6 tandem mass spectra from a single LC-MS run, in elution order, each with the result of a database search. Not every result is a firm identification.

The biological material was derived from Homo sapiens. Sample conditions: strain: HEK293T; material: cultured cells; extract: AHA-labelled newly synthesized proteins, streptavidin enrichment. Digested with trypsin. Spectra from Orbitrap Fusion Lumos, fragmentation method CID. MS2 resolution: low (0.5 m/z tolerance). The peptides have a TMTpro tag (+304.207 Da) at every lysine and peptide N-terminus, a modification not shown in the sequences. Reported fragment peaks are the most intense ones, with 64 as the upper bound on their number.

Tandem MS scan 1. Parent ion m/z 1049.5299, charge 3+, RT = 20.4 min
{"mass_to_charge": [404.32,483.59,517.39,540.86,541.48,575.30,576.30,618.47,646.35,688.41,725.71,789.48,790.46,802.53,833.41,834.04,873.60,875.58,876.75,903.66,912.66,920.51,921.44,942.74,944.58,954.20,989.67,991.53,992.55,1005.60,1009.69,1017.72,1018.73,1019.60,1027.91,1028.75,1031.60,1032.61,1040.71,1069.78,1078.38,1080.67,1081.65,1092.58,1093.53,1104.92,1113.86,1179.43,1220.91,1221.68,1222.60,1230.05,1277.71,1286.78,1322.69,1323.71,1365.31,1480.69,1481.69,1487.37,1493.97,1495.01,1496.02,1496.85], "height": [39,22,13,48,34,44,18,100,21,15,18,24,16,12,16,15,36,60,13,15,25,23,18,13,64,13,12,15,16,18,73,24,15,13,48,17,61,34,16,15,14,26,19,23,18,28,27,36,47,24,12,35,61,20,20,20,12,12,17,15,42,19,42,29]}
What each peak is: 483.59 [b3^2], 540.86 [b4^2], 575.30 [y5], 576.30 [y5 13C], 688.41 [y6], 789.48 [y7], 790.46 [y7 13C], 834.04 [b10^2], 920.51 [y8], 991.53 [y9], 1005.60 [y19^2], 1027.91 [b14^2], 1069.78 [b15-H2O^2], 1080.67 [b4], 1081.65 [b4 13C], 1092.58 [y10], 1093.53 [y10 13C], 1179.43 [b17^2], 1230.05 [b18^2], 1277.71 [b19-H2O^2], 1286.78 [b19^2], 1322.69 [y12], 1323.71 [y12 13C], 1365.31 [y23^2], 1480.69 [y14]
Match: IKDDGPSQ(+0.98)SESATETAMTLPSESR [toss-up] or IKDDGPSQSESATETAMTLPSESR picked at isotope +1 [long shot]

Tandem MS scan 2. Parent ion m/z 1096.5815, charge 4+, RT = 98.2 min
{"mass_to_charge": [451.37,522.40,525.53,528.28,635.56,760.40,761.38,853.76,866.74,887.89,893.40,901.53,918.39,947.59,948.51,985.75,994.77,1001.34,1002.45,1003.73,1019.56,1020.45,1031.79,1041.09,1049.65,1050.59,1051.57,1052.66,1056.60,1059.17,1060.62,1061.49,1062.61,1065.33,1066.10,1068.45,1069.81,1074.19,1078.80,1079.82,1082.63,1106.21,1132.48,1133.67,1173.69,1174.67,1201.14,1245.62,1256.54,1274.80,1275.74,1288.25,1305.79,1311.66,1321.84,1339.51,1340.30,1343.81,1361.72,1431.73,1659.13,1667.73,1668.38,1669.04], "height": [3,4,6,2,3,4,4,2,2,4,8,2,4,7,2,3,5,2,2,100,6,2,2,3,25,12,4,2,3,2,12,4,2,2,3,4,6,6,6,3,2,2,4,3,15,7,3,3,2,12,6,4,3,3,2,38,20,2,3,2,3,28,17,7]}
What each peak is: 451.37 [y1], 522.40 [y2], 635.56 [y3], 760.40 [b4], 1049.65 [y7], 1050.59 [y7 13C], 1059.17 [b16^2], 1060.62 [y14-H2O^2], 1339.51 [b18^2], 1667.73 [b24^2]
Match: GWVLGPNNYYSFASQQQKPEDTTIPSTELAK picked at isotope +1 [likely] or GWVLGPNNYYSFASQQ(+0.98)QKPEDTTIPSTELAK [long shot]

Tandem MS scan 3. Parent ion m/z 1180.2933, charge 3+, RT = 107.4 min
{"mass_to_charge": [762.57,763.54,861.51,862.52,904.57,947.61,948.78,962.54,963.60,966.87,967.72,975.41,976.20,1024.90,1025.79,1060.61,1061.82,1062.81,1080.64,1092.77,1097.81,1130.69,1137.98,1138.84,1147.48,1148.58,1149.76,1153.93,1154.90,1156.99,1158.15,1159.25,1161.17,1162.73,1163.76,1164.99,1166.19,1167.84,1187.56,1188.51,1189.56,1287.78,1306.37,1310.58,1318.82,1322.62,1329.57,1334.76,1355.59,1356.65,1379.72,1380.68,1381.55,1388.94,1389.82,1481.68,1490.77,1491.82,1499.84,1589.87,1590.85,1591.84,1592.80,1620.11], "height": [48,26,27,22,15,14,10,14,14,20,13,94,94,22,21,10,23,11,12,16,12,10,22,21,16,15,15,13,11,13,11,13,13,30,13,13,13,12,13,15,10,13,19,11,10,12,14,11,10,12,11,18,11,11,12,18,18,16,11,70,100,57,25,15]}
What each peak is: 762.57 [y4], 763.54 [y4 13C], 904.57 [b6], 947.61 [y6], 948.78 [y6 13C], 975.41 [y15^2], 1060.61 [y17^2], 1287.78 [b10-NH3 or b22-H2O^2], 1356.65 [y9], 1490.77 [b12], 1491.82 [b12 13C], 1589.87 [b13]
Match: MGQLGLGNQTDAVPSPAQIMYN(+0.98)GQPITK [long shot] or MGQLGLGNQTDAVPSPAQ(+0.98)IMYNGQPITK [long shot] or MGQLGLGNQTDAVPSPAQIMYNGQPITK picked at isotope +1 [long shot]

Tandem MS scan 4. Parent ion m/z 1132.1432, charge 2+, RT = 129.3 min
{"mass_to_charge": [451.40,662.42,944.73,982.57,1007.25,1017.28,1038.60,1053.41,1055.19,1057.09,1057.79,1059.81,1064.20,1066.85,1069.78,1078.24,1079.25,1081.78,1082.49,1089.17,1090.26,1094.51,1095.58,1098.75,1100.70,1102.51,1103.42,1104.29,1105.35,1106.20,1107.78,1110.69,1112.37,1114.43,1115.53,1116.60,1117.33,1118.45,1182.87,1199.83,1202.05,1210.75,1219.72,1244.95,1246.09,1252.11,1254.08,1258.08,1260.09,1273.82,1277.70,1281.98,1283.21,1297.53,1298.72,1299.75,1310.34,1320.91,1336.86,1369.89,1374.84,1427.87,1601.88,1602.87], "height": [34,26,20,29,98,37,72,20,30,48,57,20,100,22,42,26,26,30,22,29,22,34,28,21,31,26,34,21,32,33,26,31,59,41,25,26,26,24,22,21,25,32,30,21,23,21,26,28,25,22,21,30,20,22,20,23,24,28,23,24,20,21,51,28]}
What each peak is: 451.40 [y1], 662.42 [b3-NH3], 982.57 [y6], 1081.78 [y7], 1110.69 [b7]
Match: NFLVFQGAVESIAMK picked at isotope +1 [long shot] or VLTMSGWNPPPGNRK picked at isotope +1 [long shot]

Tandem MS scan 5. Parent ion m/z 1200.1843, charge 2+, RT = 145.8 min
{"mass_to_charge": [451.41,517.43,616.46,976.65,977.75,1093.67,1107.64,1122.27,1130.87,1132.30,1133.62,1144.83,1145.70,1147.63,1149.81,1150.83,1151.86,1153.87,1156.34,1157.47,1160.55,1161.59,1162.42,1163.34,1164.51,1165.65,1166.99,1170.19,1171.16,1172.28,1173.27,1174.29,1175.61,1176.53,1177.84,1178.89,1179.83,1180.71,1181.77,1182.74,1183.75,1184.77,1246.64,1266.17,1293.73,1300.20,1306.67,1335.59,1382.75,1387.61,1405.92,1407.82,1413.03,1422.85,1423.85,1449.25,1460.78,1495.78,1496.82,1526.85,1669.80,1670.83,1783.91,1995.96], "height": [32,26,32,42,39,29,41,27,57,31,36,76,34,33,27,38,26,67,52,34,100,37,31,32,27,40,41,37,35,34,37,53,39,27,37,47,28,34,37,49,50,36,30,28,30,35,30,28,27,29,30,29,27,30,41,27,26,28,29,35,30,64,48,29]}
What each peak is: 517.43 [b2], 616.46 [b3], 976.65 [y8], 1093.67 [b8], 1293.73 [b10], 1422.85 [b11], 1669.80 [y15]
Match: VLVLGSGYISEPVLEYLSR picked at isotope +1 [likely]

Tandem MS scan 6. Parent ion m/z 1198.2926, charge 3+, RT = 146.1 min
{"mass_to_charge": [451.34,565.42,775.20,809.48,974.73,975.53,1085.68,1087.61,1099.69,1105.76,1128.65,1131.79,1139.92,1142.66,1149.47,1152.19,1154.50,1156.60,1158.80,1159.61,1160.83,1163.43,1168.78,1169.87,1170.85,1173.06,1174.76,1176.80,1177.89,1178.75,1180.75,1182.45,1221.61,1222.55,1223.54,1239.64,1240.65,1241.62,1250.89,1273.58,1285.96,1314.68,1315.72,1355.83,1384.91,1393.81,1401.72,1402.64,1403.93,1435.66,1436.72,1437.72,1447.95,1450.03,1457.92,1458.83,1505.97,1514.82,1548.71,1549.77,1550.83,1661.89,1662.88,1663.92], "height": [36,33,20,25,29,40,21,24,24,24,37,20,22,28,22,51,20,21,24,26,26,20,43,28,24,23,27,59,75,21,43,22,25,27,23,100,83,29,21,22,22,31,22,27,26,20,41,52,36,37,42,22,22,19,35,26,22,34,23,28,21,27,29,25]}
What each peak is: 451.34 [y1], 565.42 [y2], 809.48 [y4], 974.73 [b15^2], 1085.68 [y6], 1176.80 [y18^2], 1221.61 [b8-H2O], 1222.55 [b8-NH3], 1223.54 [b8-NH3 13C], 1239.64 [b8], 1240.65 [b8 13C], 1314.68 [y8], 1315.72 [y8 13C], 1401.72 [y9], 1435.66 [b10], 1548.71 [b11], 1549.77 [b11 13C], 1661.89 [b12], 1662.88 [b12 13C]
Match: EDLQTNSFPVLLTQGLESNDFEMLNK picked at isotope +2 [toss-up] or EDLQTNSFPVLLTQGLESN(+0.98)DFEMLNK picked at isotope +1 [long shot] or EDLQTN(+0.98)SFPVLLTQGLESNDFEMLNK picked at isotope +1 [long shot]
Protein's organism: Homo sapiens